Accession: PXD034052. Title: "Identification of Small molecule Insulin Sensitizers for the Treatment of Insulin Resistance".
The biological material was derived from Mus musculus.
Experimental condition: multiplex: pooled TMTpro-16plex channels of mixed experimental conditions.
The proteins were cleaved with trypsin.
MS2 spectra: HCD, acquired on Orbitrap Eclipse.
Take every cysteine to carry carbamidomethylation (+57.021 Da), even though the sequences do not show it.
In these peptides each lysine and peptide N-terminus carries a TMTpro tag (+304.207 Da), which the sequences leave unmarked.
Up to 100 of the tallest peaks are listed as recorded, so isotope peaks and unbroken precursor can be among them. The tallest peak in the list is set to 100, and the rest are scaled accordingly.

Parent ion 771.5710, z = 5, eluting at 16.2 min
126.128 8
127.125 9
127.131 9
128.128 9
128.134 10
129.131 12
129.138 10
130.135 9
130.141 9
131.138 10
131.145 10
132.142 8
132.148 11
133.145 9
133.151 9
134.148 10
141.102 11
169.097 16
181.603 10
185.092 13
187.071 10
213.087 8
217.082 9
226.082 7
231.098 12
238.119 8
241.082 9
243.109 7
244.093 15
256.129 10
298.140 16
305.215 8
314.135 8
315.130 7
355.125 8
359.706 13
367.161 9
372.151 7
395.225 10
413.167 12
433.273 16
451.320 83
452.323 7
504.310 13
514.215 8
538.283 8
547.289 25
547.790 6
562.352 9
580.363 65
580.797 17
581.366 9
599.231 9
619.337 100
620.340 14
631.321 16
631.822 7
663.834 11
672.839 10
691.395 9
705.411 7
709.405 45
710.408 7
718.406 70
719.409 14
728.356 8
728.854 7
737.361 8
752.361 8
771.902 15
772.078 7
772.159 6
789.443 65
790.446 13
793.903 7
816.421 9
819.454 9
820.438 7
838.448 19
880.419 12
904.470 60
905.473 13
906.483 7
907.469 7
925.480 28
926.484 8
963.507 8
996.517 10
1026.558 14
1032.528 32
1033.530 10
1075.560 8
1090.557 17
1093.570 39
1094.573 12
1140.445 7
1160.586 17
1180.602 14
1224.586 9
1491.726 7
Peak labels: reporter ion = 126.128, reporter ion = 127.125, reporter ion = 127.131, reporter ion = 128.128, reporter ion = 128.134, reporter ion = 129.131, reporter ion = 129.138, reporter ion = 130.135, reporter ion = 130.141, reporter ion = 131.138, reporter ion = 131.145, reporter ion = 132.142, reporter ion = 132.148, reporter ion = 133.145, reporter ion = 133.151, reporter ion = 134.148, internal-PA-CO = 141.102, internal-PA = 169.097, internal-SP = 185.092, internal-AD = 187.071, internal-TE-H2O = 213.087, internal-SE = 217.082, internal-TE = 231.098, internal-SPA-H2O = 238.119, internal-NQ = 243.109, internal-DQ = 244.093, internal-SPA = 256.129, internal-PAE = 298.140, whole tag = 305.215, internal-ADQ = 315.130, internal-DQQ = 372.151, b1 = 433.273, y1 = 451.320, y1 isotope = 452.323, b2 = 504.310, internal-PASEE = 514.215, y7-H2O++ = 538.283, y7++ = 547.289, y7++ isotope = 547.790, y2-H2O = 562.352, y2 = 580.363, y2 isotope = 581.366, b3 = 619.337, b3 isotope = 620.340, y3-H2O = 691.395, y3 = 709.405, y3 isotope = 710.408, b4 = 718.406, b4 isotope = 719.409, b5 = 789.443, b5 isotope = 790.446, y4-H2O = 820.438, y4 = 838.448, b6 = 904.470, b6 isotope = 905.473, b6 2nd isotope = 906.483, y5-H2O = 907.469, y5 = 925.480, y5 isotope = 926.484, y6 = 996.517, b7 = 1032.528, b7 isotope = 1033.530, y7-H2O = 1075.560, y7 = 1093.570, y7 isotope = 1094.573, b8 = 1160.586, y8 = 1180.602, b11 = 1491.726
Candidates, best first:
1. QADVADQQTTELPAENGETENQSPASEEEK 99%
Chemical formula: C146[13C]14H255N39[15N]4O66
Mass error: -2.2 ppm
Share of listed intensity explained: 79%
Bond coverage: 17 of 29
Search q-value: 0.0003
From protein: Non-histone chromosomal protein HMG-14 (Hmgn1, P18608)
Measured neutral mass: 3852.819 Da
Residues the ladder does not order: T9-E11, L12-Q22